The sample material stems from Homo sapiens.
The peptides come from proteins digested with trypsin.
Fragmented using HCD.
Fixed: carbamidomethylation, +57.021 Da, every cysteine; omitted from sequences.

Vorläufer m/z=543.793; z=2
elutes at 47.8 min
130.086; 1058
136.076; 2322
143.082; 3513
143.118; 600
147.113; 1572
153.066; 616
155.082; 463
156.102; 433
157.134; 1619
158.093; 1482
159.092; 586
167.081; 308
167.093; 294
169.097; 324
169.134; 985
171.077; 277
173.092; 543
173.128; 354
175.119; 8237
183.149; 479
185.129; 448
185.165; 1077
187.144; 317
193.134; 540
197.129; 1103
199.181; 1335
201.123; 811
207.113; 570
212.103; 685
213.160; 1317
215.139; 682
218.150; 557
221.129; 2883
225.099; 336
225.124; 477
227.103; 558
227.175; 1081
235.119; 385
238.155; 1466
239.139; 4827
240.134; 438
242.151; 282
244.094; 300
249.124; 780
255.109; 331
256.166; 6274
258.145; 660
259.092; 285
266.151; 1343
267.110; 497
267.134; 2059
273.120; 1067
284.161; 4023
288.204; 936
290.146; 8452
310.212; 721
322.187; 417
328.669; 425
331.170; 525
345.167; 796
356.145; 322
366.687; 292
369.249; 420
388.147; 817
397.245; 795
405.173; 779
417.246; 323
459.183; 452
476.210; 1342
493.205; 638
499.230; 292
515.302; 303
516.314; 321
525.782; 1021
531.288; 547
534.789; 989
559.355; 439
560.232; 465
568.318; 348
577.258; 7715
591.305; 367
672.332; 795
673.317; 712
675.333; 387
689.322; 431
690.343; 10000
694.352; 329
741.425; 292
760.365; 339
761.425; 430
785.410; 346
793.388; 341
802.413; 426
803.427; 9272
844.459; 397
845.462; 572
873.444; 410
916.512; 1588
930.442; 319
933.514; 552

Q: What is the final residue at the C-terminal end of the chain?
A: R, arginine.

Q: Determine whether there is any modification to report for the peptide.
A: Yes. Modification(s): acetylation on the N-terminus.

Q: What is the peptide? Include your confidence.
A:
1. (+42.01)-QLLLTADDR, 0.99

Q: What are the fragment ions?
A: 175.119: y1 | 290.146: y2 | 405.173: y3 | 476.210: y4 | 577.258: y5 | 690.343: y6 | 803.427: y7 | 916.512: y8 | 171.077: b1 | 284.161: b2 | 397.245: b3 | 158.093: y1-NH3 | 273.120: y2-NH3 | 388.147: y3-NH3 | 459.183: y4-NH3 | 560.232: y5-NH3 | 672.332: y6-H2O | 673.317: y6-NH3 | 785.410: y7-H2O | 266.151: b2-H2O | 267.134: b2-NH3 | 143.082: a1 | 256.166: a2 | 369.249: a3 | 534.789: prec-H2O 2+ | 155.082: internal TA-H2O | 173.092: internal TA | 187.144: internal LT-CO | 197.129: internal LT-H2O | 199.181: internal LL-CO | 215.139: internal LT | 227.175: internal LL